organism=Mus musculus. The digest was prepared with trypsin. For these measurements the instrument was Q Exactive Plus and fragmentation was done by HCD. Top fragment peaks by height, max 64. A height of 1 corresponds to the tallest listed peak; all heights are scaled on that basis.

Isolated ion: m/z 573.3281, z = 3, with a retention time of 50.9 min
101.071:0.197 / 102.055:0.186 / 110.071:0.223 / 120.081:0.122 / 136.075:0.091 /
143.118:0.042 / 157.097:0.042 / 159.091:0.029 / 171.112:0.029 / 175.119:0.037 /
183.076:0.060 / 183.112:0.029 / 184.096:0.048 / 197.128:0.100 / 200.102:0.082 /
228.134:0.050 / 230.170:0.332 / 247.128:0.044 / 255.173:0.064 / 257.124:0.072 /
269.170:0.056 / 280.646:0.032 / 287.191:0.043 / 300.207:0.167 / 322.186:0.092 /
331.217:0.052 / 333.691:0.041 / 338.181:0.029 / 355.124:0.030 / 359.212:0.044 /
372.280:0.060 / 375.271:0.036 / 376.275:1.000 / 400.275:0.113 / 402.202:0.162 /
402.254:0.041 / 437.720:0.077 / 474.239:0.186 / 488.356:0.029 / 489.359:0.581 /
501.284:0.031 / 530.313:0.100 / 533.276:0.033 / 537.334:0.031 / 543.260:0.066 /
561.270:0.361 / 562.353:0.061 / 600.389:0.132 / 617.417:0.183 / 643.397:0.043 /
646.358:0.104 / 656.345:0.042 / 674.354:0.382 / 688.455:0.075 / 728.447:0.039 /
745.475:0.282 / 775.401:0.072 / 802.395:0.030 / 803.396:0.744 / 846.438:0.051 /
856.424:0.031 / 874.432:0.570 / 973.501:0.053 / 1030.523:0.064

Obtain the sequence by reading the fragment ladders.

The precursor ion (m/z 573.3281, charge 3+) has a neutral mass of 1716.962 Da.

From the C-terminus, the y series, with water plus one proton (19.018) as its origin:
y1 376.275: +357.257 = K(+229.16)
y2 489.359: +113.084 = L/I
y3 617.417: +128.058 = Q
y4 688.455: +71.038 = A
y5 745.475: +57.020 = G
Spacing between the final y ion and MH+: 972.49 = a gap of unknown composition

b series | from N-terminus | start H+ (1.007):
b1 359.212: +358.205 = E with the terminal +229.16
b2 474.239: +115.027 = D
b3 561.270: +87.031 = S
b4 674.354: +113.084 = L/I
b5 803.396: +129.042 = E
b6 874.432: +71.036 = A
b7 973.501: +99.069 = V
b8 1030.523: +57.022 = G

Peptide matched to the spectrum: (tmt)-EDSIEAVGAQLK(tmt), computed mass 1716.966 Da. The ladders do not distinguish L from I.

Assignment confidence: firm, 99%
Ion assignments:
m/z 376.275: y1
m/z 489.359: y2
m/z 617.417: y3
m/z 688.455: y4
m/z 745.475: y5
m/z 359.212: b1
m/z 474.239: b2
m/z 561.270: b3
m/z 674.354: b4
m/z 803.396: b5
m/z 874.432: b6
m/z 973.501: b7
m/z 1030.523: b8
m/z 600.389: y3-NH3
m/z 728.447: y5-NH3
m/z 543.260: b3-H2O
m/z 656.345: b4-H2O
m/z 856.424: b6-H2O
m/z 331.217: a1
m/z 533.276: a3
m/z 646.358: a4
m/z 775.401: a5
m/z 846.438: a6
m/z 143.118: internal AV-CO
m/z 157.097: internal VG
m/z 171.112: internal AV
m/z 200.102: internal AQ
m/z 228.134: internal AVG
m/z 257.124: internal GAQ
m/z 101.071: imm. Q
m/z 102.055: imm. E
m/z 230.170: intact tag